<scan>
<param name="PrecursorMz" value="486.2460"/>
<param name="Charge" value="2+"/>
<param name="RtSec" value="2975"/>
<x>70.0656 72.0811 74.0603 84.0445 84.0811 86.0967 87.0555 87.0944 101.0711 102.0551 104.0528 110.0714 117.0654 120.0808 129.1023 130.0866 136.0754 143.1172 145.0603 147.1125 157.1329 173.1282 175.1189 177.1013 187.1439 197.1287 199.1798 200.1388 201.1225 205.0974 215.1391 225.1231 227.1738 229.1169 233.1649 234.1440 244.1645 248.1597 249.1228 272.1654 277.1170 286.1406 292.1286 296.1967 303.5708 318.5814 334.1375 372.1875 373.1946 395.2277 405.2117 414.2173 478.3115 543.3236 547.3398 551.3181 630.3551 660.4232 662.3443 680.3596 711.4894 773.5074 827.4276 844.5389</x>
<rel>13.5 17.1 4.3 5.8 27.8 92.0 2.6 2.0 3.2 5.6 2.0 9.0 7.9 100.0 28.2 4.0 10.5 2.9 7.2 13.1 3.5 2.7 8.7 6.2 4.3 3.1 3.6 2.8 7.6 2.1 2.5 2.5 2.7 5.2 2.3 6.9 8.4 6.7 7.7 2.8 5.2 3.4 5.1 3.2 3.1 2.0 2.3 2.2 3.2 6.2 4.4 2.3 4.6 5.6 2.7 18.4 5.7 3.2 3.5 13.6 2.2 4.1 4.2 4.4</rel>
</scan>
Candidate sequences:
1) SGFEGVFTK | 0.99
Elemental formula: C45H66N10O14
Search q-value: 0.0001
Observed mass: 970.477 Da
Residues whose order the peaks leave open: S1-G2, G5-V6
Identified fragments: F immonium 120.0808 | y1-H2O 129.1023 | K-NH3 immonium 84.0811 | y5 551.3181 | V immonium 72.0811 | y6 680.3596 | y1 147.1125 | a2 117.0654 | b2 145.0603 | y2 248.1597 | y3 395.2277 | E-H2O immonium 84.0445 | E immonium 102.0551 | b3 292.1286 | y7-H2O²⁺ 405.2117 | T immonium 74.0603 | y7 827.4276 | y1-NH3 130.0866 | y6-H2O 662.3443 | int(EGV) 286.1406 | int(GFE) 334.1375 | y7²⁺ 414.2173

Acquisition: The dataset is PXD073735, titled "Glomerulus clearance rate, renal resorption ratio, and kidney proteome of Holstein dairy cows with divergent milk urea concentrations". The sample analysed here came from Bos taurus. Recorded for this sample: strain: German Holstein; material: kidney cortex and medulla; medium: total mixed ration, 15% crude protein. The digestion used trypsin. Source instrument: Q Exactive HF.